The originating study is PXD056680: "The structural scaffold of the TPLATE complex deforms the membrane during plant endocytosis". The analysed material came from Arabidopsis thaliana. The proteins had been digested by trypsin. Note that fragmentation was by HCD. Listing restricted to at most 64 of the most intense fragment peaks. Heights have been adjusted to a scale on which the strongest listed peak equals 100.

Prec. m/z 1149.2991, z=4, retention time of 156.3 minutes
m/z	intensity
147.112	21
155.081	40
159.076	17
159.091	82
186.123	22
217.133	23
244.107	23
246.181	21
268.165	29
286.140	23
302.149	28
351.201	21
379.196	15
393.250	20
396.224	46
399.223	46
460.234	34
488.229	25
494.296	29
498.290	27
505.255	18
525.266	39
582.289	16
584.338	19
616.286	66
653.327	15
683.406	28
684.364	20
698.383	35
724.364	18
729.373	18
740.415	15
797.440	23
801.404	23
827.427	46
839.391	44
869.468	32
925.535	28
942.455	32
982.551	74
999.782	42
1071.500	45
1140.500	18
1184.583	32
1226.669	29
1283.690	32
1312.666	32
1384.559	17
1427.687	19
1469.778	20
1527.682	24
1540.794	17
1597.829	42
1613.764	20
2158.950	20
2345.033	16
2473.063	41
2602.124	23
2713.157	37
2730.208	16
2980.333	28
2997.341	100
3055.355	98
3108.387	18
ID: GKPTSLVE(cam)LPFGWQPGIQEGAADWDEDWDKLEDEGFTFVK
Est. probability: 0.90
Lower-ranked matches: none
Neutral mass: 4593.167 Da | Residues whose order the peaks leave open: G1-K2, P3-L6, P10-F11, P15-I17, G20-A21, A22-D23, W24-D27, G35-F36
Peaks accounted for:
y1: 147.112
internal PG: 155.081
W immonium: 159.091
b2: 186.123
internal GW: 244.107
y2: 246.181
internal PGI: 268.165
internal VE(cam): 286.140
internal PFG: 302.149
y3: 393.250
internal QPGI: 396.224
internal LVE(cam): 399.223
internal PFGW: 488.229
y4: 494.296
internal PTSLV: 498.290
internal PGIQE: 525.266
internal PGIQEG: 582.289
b6: 584.338
internal PFGWQ: 616.286
b7: 683.406
y6: 698.383
y7: 827.427
b8: 869.468
y8: 942.455
b9: 982.551
y26+++: 999.782
y9: 1071.500
y10: 1184.583
b11: 1226.669
b12: 1283.690
y11: 1312.666
y12: 1427.687
b13: 1469.778
b14: 1597.829
y13: 1613.764
y17: 2158.950
y19: 2345.033
y21: 2473.063
y22: 2602.124
y23-NH3: 2713.157
y23: 2730.208
y26-NH3: 2980.333
y26: 2997.341
y27-NH3: 3108.387